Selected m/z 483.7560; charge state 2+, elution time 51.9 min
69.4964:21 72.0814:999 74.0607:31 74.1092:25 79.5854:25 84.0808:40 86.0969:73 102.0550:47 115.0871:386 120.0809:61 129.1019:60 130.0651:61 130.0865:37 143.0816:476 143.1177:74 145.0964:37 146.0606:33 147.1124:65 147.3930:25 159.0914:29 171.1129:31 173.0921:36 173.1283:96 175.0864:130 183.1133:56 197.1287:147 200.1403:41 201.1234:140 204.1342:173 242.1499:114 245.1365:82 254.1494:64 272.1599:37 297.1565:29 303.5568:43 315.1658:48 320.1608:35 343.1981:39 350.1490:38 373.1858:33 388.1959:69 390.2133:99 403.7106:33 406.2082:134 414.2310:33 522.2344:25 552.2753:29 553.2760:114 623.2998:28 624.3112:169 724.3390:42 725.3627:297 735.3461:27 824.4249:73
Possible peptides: {"AAVTAFW(ox)GK": "75%"}
Explained peaks:
72.0814: Imm-V
143.0816: b2
115.0871: a2
725.3627: y6
204.1342: y2
624.3112: y5
201.1234: int. VT
406.2082: y3
553.2760: y4
242.1499: b3
173.1283: int. VT-CO
143.1177: int. AV-CO
824.4249: y7
388.1959: y3-H2O
147.1124: y1
254.1494: int. AVT-H2O
120.0809: Imm-F
129.1019: y1-H2O
183.1133: int. VT-H2O
84.0808: Imm-K-NH3
343.1981: b4
350.1490: int. FW(ox)
272.1599: int. AVT
145.0964: int. TA-CO
130.0865: y1-NH3
173.0921: int. TA
320.1608: int. TAF
403.7106: y7-H2O 2+
414.2310: b5
74.0607: Imm-T
171.1129: int. AV
159.0914: Imm-W
522.2344: int. TAFW(ox)

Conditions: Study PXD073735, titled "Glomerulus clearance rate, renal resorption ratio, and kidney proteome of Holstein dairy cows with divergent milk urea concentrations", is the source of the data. The sample derives from Bos taurus. The sample: strain: German Holstein; material: kidney cortex and medulla; medium: total mixed ration, 15% crude protein. The protein sample was treated with trypsin for digestion. Spectrometer: Q Exactive HF.